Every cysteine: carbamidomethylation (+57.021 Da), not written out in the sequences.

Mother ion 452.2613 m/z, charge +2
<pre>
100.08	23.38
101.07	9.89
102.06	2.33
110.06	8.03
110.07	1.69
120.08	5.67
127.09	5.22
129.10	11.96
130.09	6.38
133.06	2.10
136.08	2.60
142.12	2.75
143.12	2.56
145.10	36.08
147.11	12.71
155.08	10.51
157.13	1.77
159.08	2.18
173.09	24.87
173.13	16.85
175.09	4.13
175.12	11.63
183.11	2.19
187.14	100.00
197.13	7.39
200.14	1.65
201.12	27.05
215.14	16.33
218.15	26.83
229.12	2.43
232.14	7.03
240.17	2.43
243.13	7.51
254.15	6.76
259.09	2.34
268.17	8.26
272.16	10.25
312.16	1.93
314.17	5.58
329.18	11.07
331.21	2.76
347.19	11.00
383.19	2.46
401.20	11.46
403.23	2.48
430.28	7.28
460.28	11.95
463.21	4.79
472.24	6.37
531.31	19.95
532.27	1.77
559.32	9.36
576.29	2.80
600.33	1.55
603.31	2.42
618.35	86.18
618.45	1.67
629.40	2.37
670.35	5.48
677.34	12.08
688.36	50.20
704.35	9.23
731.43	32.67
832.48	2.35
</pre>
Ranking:
- ATISALEAK (confidence 99%)
Calculated monoisotopic mass: 902.5073 Da
Precursor error: +0.8 ppm
Explained intensity: 52%
Cleavages seen: 8 of 8
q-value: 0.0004
From protein: Myosin-10 (MYH10, P35580)
Matched peaks: y6 618.35 | a2 145.10 | y7 731.43 | y2-NH3 201.12 | y2 218.15 | b2 173.09 | y5 531.31 | y1 147.11 | y1-H2O 129.10 | y4 460.28 | int(SALE) 401.20 | y3-H2O 329.18 | y3 347.19 | b2-H2O 155.08 | int(ISA) 272.16 | b3-H2O 268.17 | int(LE) 243.13 | int(ISA-H2O) 254.15 | y1-NH3 130.09 | int(ALE) 314.17 | y8 832.48 | imm(E) 102.06 | int(SA) 159.08 | y2-H2O 200.14 | y6-H2O 600.33
Probable co-eluting peptide: TIEEVVGR, charge 2, m/z 451.75; its peaks: y1 175.12 | b2 215.14 | y2 232.14 | y3 331.21 | y4 430.28 | y5 559.32 | y6 688.36

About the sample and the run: The sample was taken from Homo sapiens. Label-free proteomic comparison of the two craniopharyngioma subtypes, adamantinomatous (ACP) and papillary (PCP), using frozen tumor tissue. Six ACP and six PCP tumors were each analysed by single-run LC-MS/MS to find subtype-associated protein changes. Sample conditions: material: tumor tissue; clinical group: adamantinomatous craniopharyngioma. The proteins underwent trypsin digestion. Which instrument and fragmentation? Q Exactive Plus and HCD.